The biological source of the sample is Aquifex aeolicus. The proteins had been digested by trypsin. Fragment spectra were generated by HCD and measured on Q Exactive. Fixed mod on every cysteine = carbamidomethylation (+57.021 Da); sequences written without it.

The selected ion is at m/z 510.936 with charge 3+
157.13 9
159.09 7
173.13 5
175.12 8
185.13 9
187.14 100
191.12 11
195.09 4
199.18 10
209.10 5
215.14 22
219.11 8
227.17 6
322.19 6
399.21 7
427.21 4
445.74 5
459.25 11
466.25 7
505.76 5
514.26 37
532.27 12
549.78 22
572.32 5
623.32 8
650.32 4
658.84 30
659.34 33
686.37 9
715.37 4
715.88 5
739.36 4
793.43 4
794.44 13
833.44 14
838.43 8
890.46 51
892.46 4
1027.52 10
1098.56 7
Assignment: TLAFAHGFNIHFR (very high)
Modified residues: none | Share of listed intensity explained: 83% | Bond coverage: 11 of 12
Annotated peaks:
- 157.13: internal-LA-CO
- 175.12: y1+
- 185.13: internal-LA
- 187.14: a2+
- 191.12: internal-AF-CO
- 195.09: internal-HG
- 209.10: internal-AH
- 215.14: b2+
- 219.11: internal-AF
- 322.19: y2+
- 427.21: internal-AFAH
- 445.74: y7++
- 459.25: y3+
- 505.76: y8-NH3++
- 514.26: y8++
- 549.78: y9++
- 623.32: y10++
- 650.32: y11-NH3++
- 658.84: y11++
- 659.34: y11++ isotope
- 686.37: y5+
- 715.37: y12++
- 715.88: y12++ isotope
- 833.44: y6+
- 890.46: y7+
- 1027.52: y8+
- 1098.56: y9+